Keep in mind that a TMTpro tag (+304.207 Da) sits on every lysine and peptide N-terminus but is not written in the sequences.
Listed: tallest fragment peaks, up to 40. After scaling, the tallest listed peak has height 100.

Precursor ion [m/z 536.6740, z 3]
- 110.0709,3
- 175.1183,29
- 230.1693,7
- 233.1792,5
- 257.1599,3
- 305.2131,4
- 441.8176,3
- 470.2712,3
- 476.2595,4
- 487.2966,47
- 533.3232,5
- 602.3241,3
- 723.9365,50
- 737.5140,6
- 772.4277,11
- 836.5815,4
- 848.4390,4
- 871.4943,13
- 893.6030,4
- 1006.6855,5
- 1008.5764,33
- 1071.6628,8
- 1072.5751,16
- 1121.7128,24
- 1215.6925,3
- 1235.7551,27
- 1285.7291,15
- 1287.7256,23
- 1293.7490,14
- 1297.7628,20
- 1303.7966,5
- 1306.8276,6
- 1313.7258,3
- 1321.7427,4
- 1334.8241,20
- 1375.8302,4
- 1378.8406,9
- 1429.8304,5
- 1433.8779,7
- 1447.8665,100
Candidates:
#1 KVGIDNVVR 0.99
Mods: only the fixed ones
Molecular formula: C59[13C]14H128N16[15N]4O19
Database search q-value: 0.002
Protein match: Titin (Ttn, A2ASS6)
Location: 20431-20439
Protein's organism: Mus musculus
Neutral mass: 1607.000 Da
Order taken from the database: none
Peak annotations:
| m/z | ion |
|---|---|
| 175.1183 | y1 |
| 487.2966 | y4 |
| 602.3241 | y5 |
| 772.4277 | y7 |
| 871.4943 | y8 |
| 737.5140 | b1 |
| 836.5815 | b2 |
| 893.6030 | b3 |
| 1006.6855 | b4 |
| 1121.7128 | b5 |
| 1235.7551 | b6 |
| 1334.8241 | b7 |
| 257.1599 | y2-17 |
| 470.2712 | y4-17 |
| 1306.8276 | a7 |
| 305.2131 | whole tag |

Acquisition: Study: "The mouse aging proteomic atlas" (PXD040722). organism=Mus musculus. Recorded for this sample: strain: C57BL/6J; genotype: wild type; mixed in run: ages 6, 15, 24 and 30 months. The digestion used trypsin. Acquired on Orbitrap Fusion Lumos.